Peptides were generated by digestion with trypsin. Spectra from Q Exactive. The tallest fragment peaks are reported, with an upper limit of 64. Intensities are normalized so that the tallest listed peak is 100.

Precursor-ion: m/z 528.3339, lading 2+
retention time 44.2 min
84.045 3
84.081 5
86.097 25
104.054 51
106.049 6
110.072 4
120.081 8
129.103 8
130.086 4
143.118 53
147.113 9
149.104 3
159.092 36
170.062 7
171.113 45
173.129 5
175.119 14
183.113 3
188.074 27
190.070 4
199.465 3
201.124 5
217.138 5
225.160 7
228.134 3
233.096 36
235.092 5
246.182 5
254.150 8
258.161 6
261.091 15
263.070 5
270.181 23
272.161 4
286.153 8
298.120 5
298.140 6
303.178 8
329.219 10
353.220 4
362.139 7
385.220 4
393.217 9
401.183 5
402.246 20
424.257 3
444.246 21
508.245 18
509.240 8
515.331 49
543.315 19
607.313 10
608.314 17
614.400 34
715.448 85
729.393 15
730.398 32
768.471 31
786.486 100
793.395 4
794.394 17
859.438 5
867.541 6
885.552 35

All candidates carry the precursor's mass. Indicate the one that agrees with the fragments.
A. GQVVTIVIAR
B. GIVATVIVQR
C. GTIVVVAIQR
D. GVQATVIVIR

GIVATVIVQR (B). Ion matches (b and y): 1 for A, 10 for B, 3 for C and 2 for D.

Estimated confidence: 0.99
Fragment matches: y7 786.486; y6 715.448; a2 143.118; y4 515.331; b2 171.113; y8 885.552; y5 614.400; y7-H2O 768.471; immonium L/I 86.097; b3 270.181; y3 402.246; y1 175.119; internal VAT-H2O 254.150; y2-NH3 286.153; y2 303.178; y8-H2O 867.541; internal TV-CO 173.129; internal TV 201.124; internal VAT 272.161; y3-NH3 385.220; immonium Q-NH3 84.045; internal TV-H2O 183.113; internal VQ 228.134; b5-H2O 424.257